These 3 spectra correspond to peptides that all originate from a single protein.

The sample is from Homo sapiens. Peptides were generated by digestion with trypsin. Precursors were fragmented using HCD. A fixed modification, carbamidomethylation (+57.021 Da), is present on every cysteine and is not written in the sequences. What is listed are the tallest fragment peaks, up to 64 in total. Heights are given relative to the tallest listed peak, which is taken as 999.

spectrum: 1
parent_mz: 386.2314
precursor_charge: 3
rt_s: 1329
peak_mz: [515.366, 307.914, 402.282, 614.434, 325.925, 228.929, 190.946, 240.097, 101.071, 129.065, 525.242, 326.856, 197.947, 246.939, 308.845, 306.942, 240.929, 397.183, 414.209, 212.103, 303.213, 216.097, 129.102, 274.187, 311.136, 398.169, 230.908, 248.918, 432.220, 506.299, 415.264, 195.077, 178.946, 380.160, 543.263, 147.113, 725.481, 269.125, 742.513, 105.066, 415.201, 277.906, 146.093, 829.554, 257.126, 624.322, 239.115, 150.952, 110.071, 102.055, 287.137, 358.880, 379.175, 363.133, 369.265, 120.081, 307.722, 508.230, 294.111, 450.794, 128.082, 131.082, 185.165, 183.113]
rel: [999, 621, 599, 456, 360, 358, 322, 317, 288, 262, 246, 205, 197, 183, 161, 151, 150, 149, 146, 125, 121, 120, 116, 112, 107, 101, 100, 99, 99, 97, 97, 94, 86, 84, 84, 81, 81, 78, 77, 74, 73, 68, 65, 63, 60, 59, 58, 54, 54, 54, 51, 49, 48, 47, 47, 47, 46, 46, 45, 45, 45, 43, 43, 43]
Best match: QQASQVLVRK
Confidence: firm
Peak assignments: y4 at 515.366; y3 at 402.282; y5 at 614.434; b2-NH3 at 240.097; a1 at 101.071; b5-H2O at 525.242; b4-H2O at 397.183; y2 at 303.213; int. SQ at 216.097; y1-H2O at 129.102; b3-NH3 at 311.136; b4-NH3 at 398.169; y9-NH3^2 at 506.299; y7^2 at 415.264; b5 at 543.263; y1 at 147.113; y6-NH3 at 725.481; int. QAS-H2O at 269.125; b4 at 415.201; b2 at 257.126; b6-H2O at 624.322; b2-H2O at 239.115; int. QAS at 287.137; y5^2 at 307.722

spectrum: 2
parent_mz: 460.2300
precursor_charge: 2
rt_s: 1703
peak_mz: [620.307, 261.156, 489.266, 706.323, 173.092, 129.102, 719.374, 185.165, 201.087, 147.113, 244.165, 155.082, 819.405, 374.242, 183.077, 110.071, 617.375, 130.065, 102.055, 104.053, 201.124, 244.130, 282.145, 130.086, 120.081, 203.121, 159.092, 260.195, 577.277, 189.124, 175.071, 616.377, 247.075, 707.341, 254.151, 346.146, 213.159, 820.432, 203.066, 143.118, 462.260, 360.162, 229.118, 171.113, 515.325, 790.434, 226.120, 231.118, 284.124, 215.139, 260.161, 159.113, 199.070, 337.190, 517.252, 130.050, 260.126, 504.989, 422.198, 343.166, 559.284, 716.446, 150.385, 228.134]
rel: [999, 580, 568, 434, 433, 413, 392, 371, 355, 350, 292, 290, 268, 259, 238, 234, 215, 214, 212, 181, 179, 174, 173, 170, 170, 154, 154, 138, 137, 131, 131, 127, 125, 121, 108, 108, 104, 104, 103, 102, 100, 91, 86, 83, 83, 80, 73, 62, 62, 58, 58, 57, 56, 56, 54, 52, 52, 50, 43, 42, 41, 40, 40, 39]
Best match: EAVMDINK
Confidence: firm
Peak assignments: y5 at 620.307; y2 at 261.156; y4 at 489.266; a2 at 173.092; y1-H2O at 129.102; y6 at 719.374; b2 at 201.087; y1 at 147.113; y3 at 374.242; b2-H2O at 183.077; a1 at 102.055; Imm-M at 104.053; int. DI-CO at 201.124; y2-NH3 at 244.130; b3-H2O at 282.145; y1-NH3 at 130.086; int. VM-CO at 203.121; int. MD at 247.075; int. VMD at 346.146; int. AV-CO at 143.118; int. MDI at 360.162; int. DI at 229.118; int. AV at 171.113; int. VM at 231.118; int. IN at 228.134

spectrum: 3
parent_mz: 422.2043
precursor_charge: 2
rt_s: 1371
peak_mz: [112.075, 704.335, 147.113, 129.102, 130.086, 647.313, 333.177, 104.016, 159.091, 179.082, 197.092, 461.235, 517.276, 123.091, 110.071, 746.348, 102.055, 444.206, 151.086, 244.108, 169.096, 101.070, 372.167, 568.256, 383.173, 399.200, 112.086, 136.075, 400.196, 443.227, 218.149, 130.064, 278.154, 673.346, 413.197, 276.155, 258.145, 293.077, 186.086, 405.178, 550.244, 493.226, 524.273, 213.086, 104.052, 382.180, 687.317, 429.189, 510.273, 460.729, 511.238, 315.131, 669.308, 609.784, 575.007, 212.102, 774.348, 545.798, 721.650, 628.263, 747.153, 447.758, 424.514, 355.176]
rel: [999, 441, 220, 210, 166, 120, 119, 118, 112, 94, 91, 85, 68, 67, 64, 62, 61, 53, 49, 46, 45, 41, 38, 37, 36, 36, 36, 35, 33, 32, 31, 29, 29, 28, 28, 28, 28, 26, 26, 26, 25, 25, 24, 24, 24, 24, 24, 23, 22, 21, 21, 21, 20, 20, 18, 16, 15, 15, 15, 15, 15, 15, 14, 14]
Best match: [+42.0106]-PGWQGEK
Confidence: firm
Peak assignments: a1 at 112.075; y6 at 704.335; y1 at 147.113; y1-H2O at 129.102; y1-NH3 at 130.086; y5 at 647.313; y3 at 333.177; Imm-W at 159.091; b2-H2O at 179.082; b2 at 197.092; y4 at 461.235; Imm-E at 102.055; y4-NH3 at 444.206; int. GW at 244.108; a2 at 169.096; Imm-Q at 101.070; int. GWQ at 372.167; b5 at 568.256; b3 at 383.173; y4-H2O at 443.227; p-H2O^2 at 413.197; y2 at 276.155; y2-H2O at 258.145; int. QG at 186.086; b5-H2O at 550.244; int. GWQG at 429.189; int. QGE at 315.131; a3 at 355.176

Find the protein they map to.
Vitamin K-dependent protein S (PROS1, P07225).

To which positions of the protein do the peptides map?
QQASQVLVRK (30-39), PGWQGEK (147-153), EAVMDINK (402-409).

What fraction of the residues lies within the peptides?
4% coverage, from 25 of 676 residues.